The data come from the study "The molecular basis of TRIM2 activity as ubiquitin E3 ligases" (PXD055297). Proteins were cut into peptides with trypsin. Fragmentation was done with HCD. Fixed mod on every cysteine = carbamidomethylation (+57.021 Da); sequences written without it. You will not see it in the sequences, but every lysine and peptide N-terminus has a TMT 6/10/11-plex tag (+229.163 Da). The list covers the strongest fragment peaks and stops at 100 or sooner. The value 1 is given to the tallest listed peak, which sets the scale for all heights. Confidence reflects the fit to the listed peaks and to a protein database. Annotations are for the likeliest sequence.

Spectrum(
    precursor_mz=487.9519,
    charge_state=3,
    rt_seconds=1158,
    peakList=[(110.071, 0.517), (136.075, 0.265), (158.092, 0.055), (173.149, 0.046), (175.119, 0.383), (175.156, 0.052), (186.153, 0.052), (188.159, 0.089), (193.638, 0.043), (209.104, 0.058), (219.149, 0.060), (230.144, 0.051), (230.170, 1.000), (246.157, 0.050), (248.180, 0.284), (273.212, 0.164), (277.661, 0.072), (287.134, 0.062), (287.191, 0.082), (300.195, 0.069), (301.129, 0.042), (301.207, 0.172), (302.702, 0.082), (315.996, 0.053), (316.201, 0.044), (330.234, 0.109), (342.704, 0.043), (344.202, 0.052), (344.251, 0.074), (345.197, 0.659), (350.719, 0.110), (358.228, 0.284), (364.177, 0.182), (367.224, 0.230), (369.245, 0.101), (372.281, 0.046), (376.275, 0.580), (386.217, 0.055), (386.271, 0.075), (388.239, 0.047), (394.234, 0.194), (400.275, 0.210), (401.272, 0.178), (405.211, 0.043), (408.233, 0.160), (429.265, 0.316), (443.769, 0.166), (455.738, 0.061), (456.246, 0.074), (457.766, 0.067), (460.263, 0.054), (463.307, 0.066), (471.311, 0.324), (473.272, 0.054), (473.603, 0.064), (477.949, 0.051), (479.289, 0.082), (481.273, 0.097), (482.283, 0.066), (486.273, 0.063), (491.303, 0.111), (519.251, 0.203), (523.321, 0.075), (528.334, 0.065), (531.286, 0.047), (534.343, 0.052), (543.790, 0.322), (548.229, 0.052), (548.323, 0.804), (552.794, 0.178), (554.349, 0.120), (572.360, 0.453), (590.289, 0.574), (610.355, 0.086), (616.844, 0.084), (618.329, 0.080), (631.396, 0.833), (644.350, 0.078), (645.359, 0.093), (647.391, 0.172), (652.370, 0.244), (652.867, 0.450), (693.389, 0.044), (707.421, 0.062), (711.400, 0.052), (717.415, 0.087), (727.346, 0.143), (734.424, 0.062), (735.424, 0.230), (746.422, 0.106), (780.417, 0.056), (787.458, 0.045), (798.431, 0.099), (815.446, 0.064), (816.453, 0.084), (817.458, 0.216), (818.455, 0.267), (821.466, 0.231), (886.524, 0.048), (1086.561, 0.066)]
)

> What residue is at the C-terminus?
The residue is lysine (K).

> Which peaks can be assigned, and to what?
{"376.28": "y1", "491.30": "y2", "246.16": "y2^2", "548.32": "y3", "647.39": "y4", "734.42": "y5", "386.27": "b1", "193.64": "b1^2", "815.45": "b6", "408.23": "b6^2", "457.77": "b7^2", "486.27": "b8^2", "1086.56": "b9", "543.79": "b9^2", "817.46": "y6-H2O", "523.32": "b3-NH3", "610.36": "b4-NH3", "711.40": "b5-NH3", "798.43": "b6-NH3", "787.46": "a6", "230.17": "tag ion"}

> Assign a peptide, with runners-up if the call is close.
RPGSTSVGDK
Reliability: high, 99%

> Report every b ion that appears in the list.
b1, b6, b7, b8 and b9.